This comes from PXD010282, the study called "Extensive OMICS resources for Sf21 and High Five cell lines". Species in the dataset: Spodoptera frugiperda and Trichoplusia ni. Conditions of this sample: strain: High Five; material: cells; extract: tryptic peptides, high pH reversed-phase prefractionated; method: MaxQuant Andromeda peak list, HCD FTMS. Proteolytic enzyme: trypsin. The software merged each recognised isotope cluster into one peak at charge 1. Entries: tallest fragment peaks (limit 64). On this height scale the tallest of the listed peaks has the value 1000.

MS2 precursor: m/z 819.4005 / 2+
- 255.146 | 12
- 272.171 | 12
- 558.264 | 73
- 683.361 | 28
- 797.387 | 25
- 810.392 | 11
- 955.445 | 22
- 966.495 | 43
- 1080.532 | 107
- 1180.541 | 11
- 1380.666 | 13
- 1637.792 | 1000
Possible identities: {"TRGQDNPWPQWPR": 0.99}
Modified residues: none | Monoisotopic mass: 1636.7859 Da | Error: +0.4 ppm | Matched intensity: 98% | Bonds covered: 6 of 12 | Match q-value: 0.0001
Fragment ions: y(2) at 272.171 | y(5) at 683.361 | y(7) at 966.495 | y(8) at 1080.532 | y(11) at 1380.666 | b(5) at 558.264 | b(8) at 955.445 | b(10) at 1180.541 | y(2)-NH3 at 255.146 | prec-H2O(2+) at 810.392 | prec at 1637.792